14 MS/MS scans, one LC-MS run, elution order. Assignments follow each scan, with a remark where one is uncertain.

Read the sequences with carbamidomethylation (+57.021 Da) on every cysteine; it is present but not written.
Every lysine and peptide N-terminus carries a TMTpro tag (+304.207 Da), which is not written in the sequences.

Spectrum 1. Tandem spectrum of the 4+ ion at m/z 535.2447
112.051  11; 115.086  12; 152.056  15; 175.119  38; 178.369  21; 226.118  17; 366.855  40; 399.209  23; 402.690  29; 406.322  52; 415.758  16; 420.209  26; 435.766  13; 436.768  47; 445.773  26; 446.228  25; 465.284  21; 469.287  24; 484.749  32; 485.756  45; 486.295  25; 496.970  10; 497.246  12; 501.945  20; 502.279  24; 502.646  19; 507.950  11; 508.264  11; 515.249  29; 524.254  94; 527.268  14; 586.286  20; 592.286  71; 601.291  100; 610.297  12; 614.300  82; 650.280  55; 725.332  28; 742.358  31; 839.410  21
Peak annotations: b9-H3PO4^2 = 601.291, b7-H3PO4^2 = 524.254, y5 = 614.300, b9^2 = 650.280, y1 = 175.119, y6 = 742.358, y6-NH3 = 725.332, y7^2 = 420.209, b5^2 = 446.228, y3 = 399.209, y7 = 839.410, internal PQ = 226.118, y4 = 527.268, y9^2 = 497.246
Candidates, best first:
* GREEDSS(+79.97)PGPQSQSHR - medium, 70%
* GREEDS(+79.97)SPGPQSQSHR - very low, 30%
The peaks do not settle the modification site.
Precursor neutral mass: 2136.950 Da

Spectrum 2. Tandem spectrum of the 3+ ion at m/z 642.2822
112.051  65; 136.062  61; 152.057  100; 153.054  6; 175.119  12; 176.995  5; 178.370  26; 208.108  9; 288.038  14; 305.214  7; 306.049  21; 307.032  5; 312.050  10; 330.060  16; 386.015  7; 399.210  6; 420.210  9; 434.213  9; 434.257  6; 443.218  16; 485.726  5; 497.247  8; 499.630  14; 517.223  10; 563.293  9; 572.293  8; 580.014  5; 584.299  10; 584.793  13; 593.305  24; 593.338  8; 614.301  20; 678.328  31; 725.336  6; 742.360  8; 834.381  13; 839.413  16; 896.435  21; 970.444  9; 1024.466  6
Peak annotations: b3 = 678.328, y8 = 896.435, y5 = 614.301, y7 = 839.413, b5-H3PO4 = 834.381, y1 = 175.119, y7^2 = 420.210, y9^2 = 497.247, y6 = 742.360, cleaved tag = 305.214, y6-NH3 = 725.336, b1 = 434.257, y3 = 399.210
Candidates, best first:
* EEDSS(+79.97)PGPQSQSHR - medium, 70%
* EEDS(+79.97)SPGPQSQSHR - very low, 30%
The peaks do not settle the modification site.
Precursor neutral mass: 1923.825 Da

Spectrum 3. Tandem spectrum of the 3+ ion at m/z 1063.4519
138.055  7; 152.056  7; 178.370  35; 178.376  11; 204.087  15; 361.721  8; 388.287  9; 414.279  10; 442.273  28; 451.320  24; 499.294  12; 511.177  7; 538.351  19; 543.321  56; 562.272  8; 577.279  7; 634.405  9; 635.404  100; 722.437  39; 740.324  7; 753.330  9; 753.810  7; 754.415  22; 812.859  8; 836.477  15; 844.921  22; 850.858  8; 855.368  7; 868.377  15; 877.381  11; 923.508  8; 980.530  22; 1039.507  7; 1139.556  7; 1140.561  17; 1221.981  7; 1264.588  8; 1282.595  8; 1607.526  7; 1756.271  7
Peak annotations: y3 = 635.404, b2 = 543.321, y4 = 722.437, b1 = 442.273, y1 = 451.320, b4 = 754.415, y7 = 980.530, y2 = 538.351, y8 = 1140.561, y5 = 836.477, a1 = 414.279, y6 = 923.508, y4^2 = 361.721, b9-H3PO4 = 1282.595, y8-NH3^2 = 562.272, b7-H3PO4 = 1039.507, b11-H3PO4^2 = 753.810, b8-H3PO4^2 = 577.279
Candidates, best first:
* HTPNTS(+79.97)DNEGS(+79.97)DTEVCGSNSPSK - medium, 75%
* HTPNT(+79.97)SDNEGS(+79.97)DTEVCGSNSPSK - very low, 20%
The peaks do not settle the modification site.
Precursor neutral mass: 3187.334 Da

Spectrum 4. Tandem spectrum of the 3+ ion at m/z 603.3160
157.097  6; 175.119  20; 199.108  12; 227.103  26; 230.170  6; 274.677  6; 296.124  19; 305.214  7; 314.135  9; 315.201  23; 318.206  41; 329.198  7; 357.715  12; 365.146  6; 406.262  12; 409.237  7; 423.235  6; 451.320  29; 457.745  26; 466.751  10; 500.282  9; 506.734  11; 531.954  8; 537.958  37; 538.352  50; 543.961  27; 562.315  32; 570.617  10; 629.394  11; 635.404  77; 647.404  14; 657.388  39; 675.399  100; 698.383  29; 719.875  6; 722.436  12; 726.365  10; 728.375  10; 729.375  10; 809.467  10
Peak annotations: b4-H3PO4 = 675.399, y3 = 635.404, y2 = 538.352, y3^2 = 318.206, b3-H3PO4 = 562.315, y1 = 451.320, internal PE = 227.103, internal PES-H2O = 296.124, internal PE-CO = 199.108, y4 = 722.436, b1 = 406.262, y5 = 809.467, internal PES = 314.135, cleaved tag = 305.214
Candidates, best first:
* TSS(+79.97)LPESSPSK - low, 60%
* TS(+79.97)SLPESSPSK - low, 40%
The peaks do not settle the modification site.
Precursor neutral mass: 1806.926 Da

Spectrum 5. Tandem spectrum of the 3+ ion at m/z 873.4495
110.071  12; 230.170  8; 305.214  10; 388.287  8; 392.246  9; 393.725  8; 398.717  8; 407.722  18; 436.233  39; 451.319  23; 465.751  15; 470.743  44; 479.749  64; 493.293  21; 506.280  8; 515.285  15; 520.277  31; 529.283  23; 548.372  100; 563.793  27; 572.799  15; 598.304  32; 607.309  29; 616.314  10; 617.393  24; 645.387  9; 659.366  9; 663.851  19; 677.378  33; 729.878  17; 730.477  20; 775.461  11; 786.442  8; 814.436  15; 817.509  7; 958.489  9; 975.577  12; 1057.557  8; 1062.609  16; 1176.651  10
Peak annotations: y2 = 548.372, b7^2 = 479.749, b7-H2O^2 = 470.743, b6^2 = 436.233, b4 = 677.378, b8-H2O^2 = 520.277, b10-H2O^2 = 607.309, b9-H2O^2 = 563.793, y3-H3PO4 = 617.393, y1 = 451.319, b8^2 = 529.283, b2 = 493.293, y4-H3PO4 = 730.477, b11-H2O^2 = 663.851, b5^2 = 407.722, b12^2 = 729.878, y8-H3PO4 = 1062.609, b9^2 = 572.799, b5 = 814.436, immonium H = 110.071, y7-H3PO4 = 975.577, b10^2 = 616.314, y9-H3PO4 = 1176.651, cleaved tag = 305.214, b4-H2O = 659.366, b1 = 392.246, b7 = 958.489, a5 = 786.442, b5-H2O^2 = 398.717, b8 = 1057.557, y5-H3PO4 = 817.509
Candidates, best first:
* STPSHGSVSSLNSTGSLS(+79.97)PK - high, 99%
Monoisotopic mass: 2617.3246 Da | Matched intensity: 86% | Precursor neutral mass: 2617.327 Da

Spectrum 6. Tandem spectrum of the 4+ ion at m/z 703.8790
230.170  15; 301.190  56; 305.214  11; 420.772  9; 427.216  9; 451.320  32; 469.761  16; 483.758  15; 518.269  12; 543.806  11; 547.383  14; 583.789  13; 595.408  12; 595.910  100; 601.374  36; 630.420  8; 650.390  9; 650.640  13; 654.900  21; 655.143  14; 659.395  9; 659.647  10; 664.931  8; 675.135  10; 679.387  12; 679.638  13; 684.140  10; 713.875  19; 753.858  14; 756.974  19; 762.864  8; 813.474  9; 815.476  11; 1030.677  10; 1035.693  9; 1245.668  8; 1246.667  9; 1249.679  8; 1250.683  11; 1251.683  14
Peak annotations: y5^2 = 595.910, b3-H3PO4^2 = 301.190, b3-H3PO4 = 601.374, y1 = 451.320, b6^2 = 483.758, y4^2 = 547.383, parent-H3PO4^4 iso1 = 679.638, b8-H3PO4^2 = 583.789, b7-H3PO4^2 = 518.269, parent-H3PO4^4 = 679.387, cleaved tag = 305.214, b5^2 = 427.216, y6-H2O^2 = 630.420, b12-H3PO4^2 = 762.864
Candidates, best first:
* RAS(+79.97)PGLS(+79.97)MPSSSPPIKK - low, 50%
* RAS(+79.97)PGLSMPSSS(+79.97)PPIKK - low, 45%
The peaks do not settle the modification site.
Precursor neutral mass: 2811.487 Da

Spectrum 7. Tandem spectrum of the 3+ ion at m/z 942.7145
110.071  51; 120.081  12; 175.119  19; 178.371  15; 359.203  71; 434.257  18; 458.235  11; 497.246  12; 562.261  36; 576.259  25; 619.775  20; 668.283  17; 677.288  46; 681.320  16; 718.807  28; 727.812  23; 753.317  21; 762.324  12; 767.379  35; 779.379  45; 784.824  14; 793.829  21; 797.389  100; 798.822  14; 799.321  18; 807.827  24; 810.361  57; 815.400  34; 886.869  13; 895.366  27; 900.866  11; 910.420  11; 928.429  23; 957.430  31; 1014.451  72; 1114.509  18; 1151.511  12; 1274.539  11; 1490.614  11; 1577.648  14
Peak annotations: y8-H3PO4 = 797.389, b6 = 1014.451, y3 = 359.203, b4 = 810.361, immonium H = 110.071, b9^2 = 677.288, b5 = 957.430, b10-H2O^2 = 718.807, y8 = 895.366, b7^2 = 576.259, b11^2 = 807.827, y9-H3PO4 = 928.429, b10^2 = 727.812, b8^2 = 619.775, y1 = 175.119, y10-H3PO4 = 1114.509, b11-H2O^2 iso1 = 799.321, b1 = 434.257, b9-H2O^2 = 668.283, b3 = 681.320, y14-H3PO4 = 1577.648, b11-H2O^2 = 798.822, immonium F = 120.081, b7 = 1151.511, b12^2 = 900.866, y11-H3PO4 = 1274.539, y13-H3PO4 = 1490.614
Candidates, best first:
* ECSEFGHSDTCWMPGQSS(+79.97)PSR - fairly high, 85%
* ECSEFGHSDTCWMPGQS(+79.97)SPSR - very low, 10%
The peaks do not settle the modification site.
Monoisotopic mass: 2825.1206 Da | Matched intensity: 74% | Precursor neutral mass: 2825.122 Da

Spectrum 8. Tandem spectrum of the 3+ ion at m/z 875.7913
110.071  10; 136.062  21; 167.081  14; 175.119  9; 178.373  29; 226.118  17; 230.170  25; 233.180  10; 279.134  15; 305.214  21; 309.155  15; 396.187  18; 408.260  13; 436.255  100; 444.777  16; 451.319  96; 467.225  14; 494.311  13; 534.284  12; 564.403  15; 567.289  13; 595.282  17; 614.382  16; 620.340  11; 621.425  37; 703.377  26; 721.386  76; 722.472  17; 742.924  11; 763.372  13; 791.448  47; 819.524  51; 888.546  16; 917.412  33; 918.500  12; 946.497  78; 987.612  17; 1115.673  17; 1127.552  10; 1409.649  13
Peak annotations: b1 = 436.255, y1 = 451.319, b6 = 946.497, b4 = 721.386, y5 = 819.524, y14-H3PO4^2 = 791.448, y3 = 621.425, b4-H2O = 703.377, cleaved tag = 305.214, internal PPNS = 396.187, y4 = 722.472, y7-H3PO4 = 987.612, internal PQ = 226.118, y9-H3PO4 = 1115.673, y6-H3PO4 = 888.546, y6-H3PO4^2 = 444.777, internal PPN = 309.155, y2 = 564.403, internal PPNSA = 467.225, y7-H3PO4^2 = 494.311, a1 = 408.260, a6 = 918.500, b3 = 620.340, y13-H3PO4^2 = 742.924
Candidates, best first:
* MPSTPQPPNSAGAVS(+79.97)PTGIK - high, 99%
Monoisotopic mass: 2624.3530 Da | Matched intensity: 74% | Precursor neutral mass: 2624.352 Da

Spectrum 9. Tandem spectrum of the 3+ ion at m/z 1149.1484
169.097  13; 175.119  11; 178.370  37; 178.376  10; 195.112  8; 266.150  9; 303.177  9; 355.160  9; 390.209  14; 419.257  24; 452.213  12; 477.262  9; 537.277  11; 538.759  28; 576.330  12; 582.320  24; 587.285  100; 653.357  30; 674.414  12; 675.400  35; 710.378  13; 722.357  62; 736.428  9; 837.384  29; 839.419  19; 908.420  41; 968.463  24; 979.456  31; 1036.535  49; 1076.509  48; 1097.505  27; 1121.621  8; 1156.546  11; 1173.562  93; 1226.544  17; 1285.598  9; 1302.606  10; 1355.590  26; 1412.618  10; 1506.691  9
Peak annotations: y12^2 = 587.285, y12 = 1173.562, y7 = 722.357, y11 = 1076.509, y9 = 908.420, y10 = 979.456, b3 = 653.357, y8 = 837.384, y11^2 = 538.759, b7 = 1097.505, b9 = 1355.590, b2 = 582.320, b6 = 968.463, b1 = 419.257, b5 = 839.419, b8 = 1226.544, y4 = 390.209, b4 = 710.378, internal PA = 169.097, internal PPAAD = 452.213, y5 = 537.277, y12-NH3 = 1156.546, y1 = 175.119, y13 = 1302.606, b10 = 1412.618, y15 = 1506.691, internal PPA = 266.150, internal PAAD = 355.160, y3 = 303.177, internal PP = 195.112
Candidates, best first:
* NYAGEEEEEGSGS(+79.97)SEGFEPPAADGQFSGAR - very low, 35%
* NYAGEEEEEGSGSS(+79.97)EGFEPPAADGQFSGAR - very low, 35%
* NYAGEEEEEGS(+79.97)GSSEGFEPPAADGQFSGAR - very low, 30%
The peaks do not settle the modification site.
Precursor neutral mass: 3444.423 Da

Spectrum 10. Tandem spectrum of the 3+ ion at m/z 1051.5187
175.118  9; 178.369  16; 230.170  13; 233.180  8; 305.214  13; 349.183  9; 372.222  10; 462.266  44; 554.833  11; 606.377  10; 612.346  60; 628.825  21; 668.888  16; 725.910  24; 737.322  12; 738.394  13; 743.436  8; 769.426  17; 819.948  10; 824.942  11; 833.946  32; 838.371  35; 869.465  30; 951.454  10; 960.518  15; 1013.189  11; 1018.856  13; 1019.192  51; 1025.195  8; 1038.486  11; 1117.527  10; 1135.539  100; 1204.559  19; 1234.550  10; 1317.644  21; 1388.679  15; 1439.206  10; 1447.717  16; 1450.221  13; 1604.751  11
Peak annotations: y10 = 1135.539, b5^2 = 612.346, y4 = 462.266, y7 = 838.371, b9^2 = 833.946, b10^2 = 869.465, b7^2 = 725.910, y12-H3PO4 = 1317.644, y11-H3PO4 = 1204.559, b8^2 = 769.426, b6^2 = 668.888, y13-H3PO4 = 1388.679, b12-H3PO4^2 = 960.518, parent-H3PO4^3 = 1018.856, cleaved tag = 305.214, y6 = 737.322, b9-H2O^2 = 824.942, b4^2 = 554.833, y9 = 1038.486, y15-H3PO4 = 1604.751, y10-H2O = 1117.527, y8 = 951.454, y3 = 349.183, y1 = 175.118
Candidates, best first:
* NKQEDLNSEALS(+79.97)PSITCDLSSR - high, 99%
Monoisotopic mass: 3151.5354 Da | Matched intensity: 71% | Precursor neutral mass: 3151.534 Da

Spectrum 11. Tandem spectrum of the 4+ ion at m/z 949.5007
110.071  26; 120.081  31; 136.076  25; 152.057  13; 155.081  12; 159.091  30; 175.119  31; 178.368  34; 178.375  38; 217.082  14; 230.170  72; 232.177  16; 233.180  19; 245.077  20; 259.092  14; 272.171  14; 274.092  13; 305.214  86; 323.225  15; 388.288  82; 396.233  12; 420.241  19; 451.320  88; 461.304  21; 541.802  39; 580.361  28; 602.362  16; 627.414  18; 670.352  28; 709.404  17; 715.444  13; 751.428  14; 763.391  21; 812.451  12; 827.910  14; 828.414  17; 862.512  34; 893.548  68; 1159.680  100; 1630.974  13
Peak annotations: y11 = 1159.680, cleaved tag = 305.214, y14^2 = 893.548, b4^2 = 541.802, y8 = 862.512, immonium F = 120.081, y1 = 175.119, immonium W = 159.091, b6^2 = 670.352, b7^2 = 763.391, b1 = 420.241, internal PPK = 627.414, b8^2 iso1 = 828.414, y6 = 602.362, b8^2 = 827.910, y7 = 715.444
Candidates, best first:
* DKDDQEWESTS(+79.97)PPKPTVFISGVIAR - medium, 75%
* DKDDQEWES(+79.97)TSPPKPTVFISGVIAR - very low, 10%
The peaks do not settle the modification site.
Precursor neutral mass: 3793.974 Da

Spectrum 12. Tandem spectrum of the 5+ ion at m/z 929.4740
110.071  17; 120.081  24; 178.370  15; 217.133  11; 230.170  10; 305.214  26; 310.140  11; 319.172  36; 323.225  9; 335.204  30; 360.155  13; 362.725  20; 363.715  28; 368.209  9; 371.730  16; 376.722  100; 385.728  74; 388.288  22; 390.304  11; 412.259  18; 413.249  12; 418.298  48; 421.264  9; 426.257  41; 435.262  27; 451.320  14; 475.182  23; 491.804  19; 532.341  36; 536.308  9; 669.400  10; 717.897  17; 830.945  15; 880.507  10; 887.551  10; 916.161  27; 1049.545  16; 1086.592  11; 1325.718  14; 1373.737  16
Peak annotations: b4-H2O^2 = 376.722, b4^2 = 385.728, b1 = 418.298, b5-H2O^2 = 426.257, b2 = 532.341, y3 = 319.172, b3^2 = 335.204, b5^2 = 435.262, cleaved tag = 305.214, immonium F = 120.081, internal DDPF = 475.182, b6^2 = 491.804, immonium H = 110.071, y10^2 = 717.897, y16-H3PO4^2 = 1049.545, y22-H3PO4^2 = 1373.737, y12^2 = 830.945, internal DPF = 360.155, a1 = 390.304, internal DPP = 310.140, b3 = 669.400, internal PPDLL = 536.308
Candidates, best first:
* INHTVILDDPFDDPPDLLIPDRS(+79.97)PEPTKEQLDSGR - fairly high, 90%
Monoisotopic mass: 4642.3453 Da | Matched intensity: 70% | Precursor neutral mass: 4642.334 Da

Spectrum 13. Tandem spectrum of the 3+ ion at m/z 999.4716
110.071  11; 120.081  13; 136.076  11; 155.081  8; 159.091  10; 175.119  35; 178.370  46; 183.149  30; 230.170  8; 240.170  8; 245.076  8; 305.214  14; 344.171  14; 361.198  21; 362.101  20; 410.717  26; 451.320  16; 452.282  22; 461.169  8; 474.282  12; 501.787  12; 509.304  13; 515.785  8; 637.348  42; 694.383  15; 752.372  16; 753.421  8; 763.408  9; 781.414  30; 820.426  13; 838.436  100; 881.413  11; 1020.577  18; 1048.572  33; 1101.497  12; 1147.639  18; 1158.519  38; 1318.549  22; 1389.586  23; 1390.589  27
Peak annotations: b6 = 838.436, y4 = 637.348, y9 = 1158.519, y1 = 175.119, b8 = 1048.572, b5 = 781.414, y11 iso1 = 1390.589, y11 = 1389.586, b1 = 452.282, y10 = 1318.549, y2 = 361.198, internal MDD = 362.101, a8 = 1020.577, b9 = 1147.639, y5 = 752.372, b4 = 694.383, y2-NH3 = 344.171, cleaved tag = 305.214, b6-H2O = 820.426, b2 = 509.304, immonium F = 120.081, y3 = 474.282, y8 = 1101.497, y6 = 881.413, immonium Y = 136.076, immonium W = 159.091, b5-H2O = 763.408, a5 = 753.421, internal ED = 245.076, internal GP = 155.081, internal VMDD = 461.169
Candidates, best first:
* FGQGSGPIVMDDVACGGYEDYLWR - fairly high, 90%
Monoisotopic mass: 2995.3805 Da | Matched intensity: 79% | Precursor neutral mass: 2995.393 Da

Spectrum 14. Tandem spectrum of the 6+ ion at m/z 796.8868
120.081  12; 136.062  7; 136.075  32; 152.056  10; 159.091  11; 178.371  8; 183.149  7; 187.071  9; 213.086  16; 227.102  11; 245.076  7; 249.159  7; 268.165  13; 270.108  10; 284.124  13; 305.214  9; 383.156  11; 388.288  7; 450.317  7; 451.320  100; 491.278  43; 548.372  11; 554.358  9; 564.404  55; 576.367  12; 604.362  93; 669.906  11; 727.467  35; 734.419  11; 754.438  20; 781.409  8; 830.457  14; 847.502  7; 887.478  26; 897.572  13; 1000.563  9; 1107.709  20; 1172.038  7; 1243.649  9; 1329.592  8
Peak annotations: y1 = 451.320, b3 = 604.362, y2 = 564.404, b2 = 491.278, y3 = 727.467, immonium Y = 136.075, b6 = 887.478, y11^2 = 754.438, y7 = 1107.709, internal PD = 213.086, b5 = 830.457, internal PLG = 268.165, internal PEG = 284.124, y5 = 897.572, a3 = 576.367, immonium W = 159.091, internal PE = 227.102, y7^2 = 554.358, b7 = 1000.563, cleaved tag = 305.214, internal EG = 187.071, b9 = 1243.649, b21-H3PO4^2 = 1329.592, internal ED = 245.076, b18-H3PO4^2 = 1172.038
Candidates, best first:
* GEIPEGLQDWEEGREDS(+79.97)EADELGETLPDSTPLGLYLK - fairly high, 85%
Monoisotopic mass: 4775.2876 Da | Matched intensity: 81% | Precursor neutral mass: 4775.277 Da

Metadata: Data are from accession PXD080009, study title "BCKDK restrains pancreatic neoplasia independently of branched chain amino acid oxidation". Species: Mus musculus. Conditions of this sample: material: pancreas tissue; extract: phosphopeptide enrichment (Fe-NTA). Digestion was done with trypsin. Data were collected with HCD fragmentation on Orbitrap Fusion Lumos.